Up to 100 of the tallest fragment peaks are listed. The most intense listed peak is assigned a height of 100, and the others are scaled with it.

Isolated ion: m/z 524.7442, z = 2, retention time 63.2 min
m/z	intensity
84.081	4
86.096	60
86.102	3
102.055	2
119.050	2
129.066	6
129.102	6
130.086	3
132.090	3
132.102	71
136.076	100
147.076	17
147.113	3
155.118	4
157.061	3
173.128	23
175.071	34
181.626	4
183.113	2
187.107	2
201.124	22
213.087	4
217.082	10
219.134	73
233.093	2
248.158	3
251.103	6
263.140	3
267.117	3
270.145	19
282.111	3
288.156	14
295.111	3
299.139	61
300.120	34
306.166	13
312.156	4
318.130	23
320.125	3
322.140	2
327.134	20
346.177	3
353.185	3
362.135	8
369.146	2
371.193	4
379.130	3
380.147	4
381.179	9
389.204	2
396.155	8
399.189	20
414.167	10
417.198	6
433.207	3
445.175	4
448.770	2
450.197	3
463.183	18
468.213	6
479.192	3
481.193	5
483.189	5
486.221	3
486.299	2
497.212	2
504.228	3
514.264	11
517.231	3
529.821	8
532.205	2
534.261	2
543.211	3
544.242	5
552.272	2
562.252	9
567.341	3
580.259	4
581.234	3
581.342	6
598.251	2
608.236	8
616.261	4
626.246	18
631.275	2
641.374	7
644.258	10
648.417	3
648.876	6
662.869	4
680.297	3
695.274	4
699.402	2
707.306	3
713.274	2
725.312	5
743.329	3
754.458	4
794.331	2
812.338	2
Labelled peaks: 132.102 y_1; 219.134 y_2; 306.166 y_3; 327.134 b_2; 414.167 b_3; 543.211 b_4; 644.258 b_5; 743.329 b_6; 201.124 y_2-H2O; 288.156 y_3-H2O; 396.155 b_3-H2O; 626.246 b_5-H2O; 725.312 b_6-H2O; 299.139 a_2; 616.261 a_5; 147.076 internal SS-CO; 157.061 internal SS-H2O; 175.071 internal SS; 187.107 internal VS; 217.082 internal SE; 233.093 internal YS-H2O; 251.103 internal YS; 300.120 internal SET-H2O; 318.130 internal SET; 362.135 internal YSE-H2O; 380.147 internal YSE; 417.198 internal SETV; 481.193 internal YSET; 86.096 immonium L/I; 102.055 immonium E; 136.076 immonium Y
Best candidate: YYSETVSSL, firm
Modifications: none | Formula: C47H69N9O18 | Calculated mass: 1047.4761 Da | Mass error: -2.1 ppm | Bond coverage: 7 of 8 | Specificity: one end was not made by the enzyme | Residues whose order the peaks leave open: none

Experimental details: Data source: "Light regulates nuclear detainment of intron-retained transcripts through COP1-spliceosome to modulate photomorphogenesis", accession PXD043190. The specimen is from Arabidopsis thaliana. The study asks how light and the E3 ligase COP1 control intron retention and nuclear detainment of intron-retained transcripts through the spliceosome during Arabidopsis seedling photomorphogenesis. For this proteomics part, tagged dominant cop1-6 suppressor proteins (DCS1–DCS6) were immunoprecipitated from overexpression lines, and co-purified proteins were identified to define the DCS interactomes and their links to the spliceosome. Experimental condition: genotype: DCS1 overexpression (YFP tag); treatment: immunoprecipitation bait DCS1 (YFP tag). The digesting enzyme was trypsin. The peptide ions were fragmented by HCD; the mass spectrometer was Orbitrap Fusion.